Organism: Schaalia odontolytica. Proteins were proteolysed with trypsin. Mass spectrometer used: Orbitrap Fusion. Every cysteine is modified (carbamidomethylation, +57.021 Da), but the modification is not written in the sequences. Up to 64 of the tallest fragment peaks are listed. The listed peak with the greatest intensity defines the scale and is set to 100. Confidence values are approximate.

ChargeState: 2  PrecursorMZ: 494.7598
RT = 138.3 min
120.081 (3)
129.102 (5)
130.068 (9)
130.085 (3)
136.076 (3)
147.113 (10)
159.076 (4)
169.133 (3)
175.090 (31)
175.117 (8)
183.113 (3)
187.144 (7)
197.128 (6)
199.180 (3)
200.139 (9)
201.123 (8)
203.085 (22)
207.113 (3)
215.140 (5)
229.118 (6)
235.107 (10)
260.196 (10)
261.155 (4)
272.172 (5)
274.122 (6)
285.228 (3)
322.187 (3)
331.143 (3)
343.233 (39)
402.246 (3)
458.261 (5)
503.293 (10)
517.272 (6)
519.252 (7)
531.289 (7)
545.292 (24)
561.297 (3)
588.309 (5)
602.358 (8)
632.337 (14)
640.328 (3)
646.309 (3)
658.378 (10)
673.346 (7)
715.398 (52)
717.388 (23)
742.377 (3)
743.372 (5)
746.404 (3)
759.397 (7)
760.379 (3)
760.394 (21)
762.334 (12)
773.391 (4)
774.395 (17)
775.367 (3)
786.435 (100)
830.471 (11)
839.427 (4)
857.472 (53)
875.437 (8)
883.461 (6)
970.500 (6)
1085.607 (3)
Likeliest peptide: MAAGISDPVK 99%
Mods: none; Calculated mass: 987.5059 Da; Share of listed intensity explained: 55%; Cleavages seen: 8 of 9; Cleavage: one end was not made by the enzyme; Stretches of unproven order: P8-V9
Marked peaks: y1-18 = 129.10; y1-17 = 130.09; y1 = 147.11; internal-PV-28 = 169.13; a2 = 175.09; internal-IS-18 = 183.11; internal-PV = 197.13; internal-IS = 201.12; b2 = 203.09; b3 = 274.12; b4 = 331.14; y3 = 343.23; y4 = 458.26; y5 = 545.29; y6 = 658.38; y7 = 715.40; y8 = 786.44; y9 = 857.47